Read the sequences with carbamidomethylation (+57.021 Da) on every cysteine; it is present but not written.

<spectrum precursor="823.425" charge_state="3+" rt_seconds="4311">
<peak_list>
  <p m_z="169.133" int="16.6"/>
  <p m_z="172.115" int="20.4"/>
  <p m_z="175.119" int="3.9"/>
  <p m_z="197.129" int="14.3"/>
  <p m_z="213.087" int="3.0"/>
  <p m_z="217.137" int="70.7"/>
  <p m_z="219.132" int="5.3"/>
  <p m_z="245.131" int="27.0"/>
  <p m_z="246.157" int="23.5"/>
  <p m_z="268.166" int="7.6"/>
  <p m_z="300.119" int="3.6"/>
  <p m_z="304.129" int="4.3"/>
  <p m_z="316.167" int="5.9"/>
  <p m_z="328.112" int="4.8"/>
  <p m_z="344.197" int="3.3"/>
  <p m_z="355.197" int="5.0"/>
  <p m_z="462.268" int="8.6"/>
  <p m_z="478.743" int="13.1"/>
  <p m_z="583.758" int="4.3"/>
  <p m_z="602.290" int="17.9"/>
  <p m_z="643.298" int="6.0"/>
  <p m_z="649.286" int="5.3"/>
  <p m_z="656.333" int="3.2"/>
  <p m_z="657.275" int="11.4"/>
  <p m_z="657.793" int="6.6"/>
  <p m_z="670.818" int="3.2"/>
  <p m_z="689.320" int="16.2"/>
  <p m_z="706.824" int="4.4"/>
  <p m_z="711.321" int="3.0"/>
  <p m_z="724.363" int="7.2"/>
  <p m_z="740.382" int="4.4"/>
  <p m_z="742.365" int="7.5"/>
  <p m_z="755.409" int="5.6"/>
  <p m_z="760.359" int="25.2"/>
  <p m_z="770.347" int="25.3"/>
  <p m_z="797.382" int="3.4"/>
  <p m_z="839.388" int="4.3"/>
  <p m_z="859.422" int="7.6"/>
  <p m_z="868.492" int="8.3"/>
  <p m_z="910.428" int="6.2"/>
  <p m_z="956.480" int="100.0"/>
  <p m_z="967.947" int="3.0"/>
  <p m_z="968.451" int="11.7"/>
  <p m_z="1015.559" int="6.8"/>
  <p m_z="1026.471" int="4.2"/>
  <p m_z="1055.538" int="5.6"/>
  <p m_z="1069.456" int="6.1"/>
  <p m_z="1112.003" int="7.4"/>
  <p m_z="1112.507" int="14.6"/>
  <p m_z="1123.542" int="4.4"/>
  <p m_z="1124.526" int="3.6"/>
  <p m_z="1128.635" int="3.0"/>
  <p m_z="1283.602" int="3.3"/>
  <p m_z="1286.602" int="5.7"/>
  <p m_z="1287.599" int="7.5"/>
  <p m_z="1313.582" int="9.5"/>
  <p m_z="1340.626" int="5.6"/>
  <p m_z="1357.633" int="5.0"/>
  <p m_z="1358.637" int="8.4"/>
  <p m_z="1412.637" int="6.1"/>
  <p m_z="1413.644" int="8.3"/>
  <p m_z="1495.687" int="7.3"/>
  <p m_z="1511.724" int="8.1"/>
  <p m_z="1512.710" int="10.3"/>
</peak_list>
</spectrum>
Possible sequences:
1. RLAAEDVIFIGPDTHAIQAMGDK (fairly high)
Mods: none
Calculated mass: 2467.2529 Da
Cleavages seen: 7 of 22
Precursor neutral mass: 2467.253 Da
Residues the ladder does not order: R1-D6, P12-I17, Q18-K23
Annotation:
649.286  y_6
656.333  b_6
670.818  y_13++
755.409  b_7
868.492  b_8
1015.559  b_9
1055.538  y_20-H2O++
1128.635  b_10
1283.602  y_12
1340.626  y_13
Probable co-eluting peptide: FNEEHIPDSPFVVPVASPSGDAR, 3+, precursor 823.07. Ions: y_1 175.119, y_2 246.157, y_6 602.290, y_7 689.320, y_8 760.359, b_6 770.347, y_9 859.422, y_10 956.480, b_9 1069.456, b_11 1313.582, b_13 1511.724

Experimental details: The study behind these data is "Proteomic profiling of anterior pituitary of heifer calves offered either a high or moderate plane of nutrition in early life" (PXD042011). The sample material stems from Bos taurus. Recorded for this sample: material: anterior pituitary; time: 21 weeks of age. Digestion was done with trypsin. Mass spectrometer Q Exactive HF, fragmentation HCD.